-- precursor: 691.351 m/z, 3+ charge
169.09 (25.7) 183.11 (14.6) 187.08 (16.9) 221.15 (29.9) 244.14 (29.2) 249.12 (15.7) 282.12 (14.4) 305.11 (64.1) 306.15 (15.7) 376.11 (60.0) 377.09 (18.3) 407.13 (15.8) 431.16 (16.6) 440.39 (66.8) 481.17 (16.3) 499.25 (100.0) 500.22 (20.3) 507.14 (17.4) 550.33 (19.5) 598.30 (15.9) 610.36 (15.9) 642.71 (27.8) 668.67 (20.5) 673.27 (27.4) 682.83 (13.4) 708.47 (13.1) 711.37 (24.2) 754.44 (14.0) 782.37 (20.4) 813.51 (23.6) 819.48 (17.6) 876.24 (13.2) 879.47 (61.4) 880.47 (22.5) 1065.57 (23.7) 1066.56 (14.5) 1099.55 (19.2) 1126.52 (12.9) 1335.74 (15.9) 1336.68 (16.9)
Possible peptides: {"[Formyl]-IYAMNSEGLGEPALVPGTPK": "90%"}
PTMs: formylation on the N-terminus | Formula: C92H146N22O30S | Calculated monoisotopic mass: 2071.0296 Da | Intensity explained: 58% | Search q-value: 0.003 | Protein: Titin (TTN, Q8WZ42) | Position in protein: 22758-22777 | Stretches of unproven order: I1-Y2, N5-S6, E7-L9, G10-E11, P16-T18, P19-K20
Fragment annotation: y2 at 244.14 | b2 at 305.11 | b3 at 376.11 | b3 M+1 at 377.09 | y9++ at 440.39 | y5-H2O at 481.17 | y5 at 499.25 | y5 M+1 at 500.22 | b4 at 507.14 | y6 at 598.30 | y14++ at 682.83 | y7 at 711.37 | y8 at 782.37 | y9 at 879.47 | y9 M+1 at 880.47 | y11 at 1065.57 | y11 M+1 at 1066.56

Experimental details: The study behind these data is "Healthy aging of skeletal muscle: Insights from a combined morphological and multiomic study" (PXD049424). The sample comes from Homo sapiens. Cleavage enzyme: trypsin. Data were collected with HCD fragmentation on Orbitrap Fusion Lumos. Expect fragment mass errors of up to 0.5 m/z.